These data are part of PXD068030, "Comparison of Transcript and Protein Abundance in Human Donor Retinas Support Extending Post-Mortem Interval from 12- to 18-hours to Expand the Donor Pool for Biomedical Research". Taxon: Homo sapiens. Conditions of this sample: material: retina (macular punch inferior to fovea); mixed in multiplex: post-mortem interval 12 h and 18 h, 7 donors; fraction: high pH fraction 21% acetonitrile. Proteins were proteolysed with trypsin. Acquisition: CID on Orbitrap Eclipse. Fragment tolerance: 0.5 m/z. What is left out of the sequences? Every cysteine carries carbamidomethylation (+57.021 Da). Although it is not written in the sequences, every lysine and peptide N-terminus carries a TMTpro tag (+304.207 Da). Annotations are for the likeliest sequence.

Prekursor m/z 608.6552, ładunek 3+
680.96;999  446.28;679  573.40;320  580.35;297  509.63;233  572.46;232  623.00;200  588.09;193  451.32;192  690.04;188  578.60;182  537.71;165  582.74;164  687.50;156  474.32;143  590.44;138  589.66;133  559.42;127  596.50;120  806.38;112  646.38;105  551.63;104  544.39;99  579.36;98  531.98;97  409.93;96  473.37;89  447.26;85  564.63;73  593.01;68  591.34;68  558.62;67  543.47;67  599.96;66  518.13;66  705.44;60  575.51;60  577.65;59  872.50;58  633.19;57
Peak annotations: 446.28 y4, 559.42 y5, 806.38 y7, 705.44 b4, 690.04 b10++, 687.50 b4-H2O, 680.96 b10-H2O++, 646.38 y6 or y12++, 447.26 y4 isotope
Top hit: VETALEACSLPSSR (confidence 90%)
Precursor error: +1.0 ppm
Share of listed intensity explained: 39%
Protein match: 1-phosphatidylinositol 4,5-bisphosphate phosphodiesterase beta-1 (PLCB1, Q9NQ66)
Taxon: Homo sapiens
Neutral mass: 1822.944 Da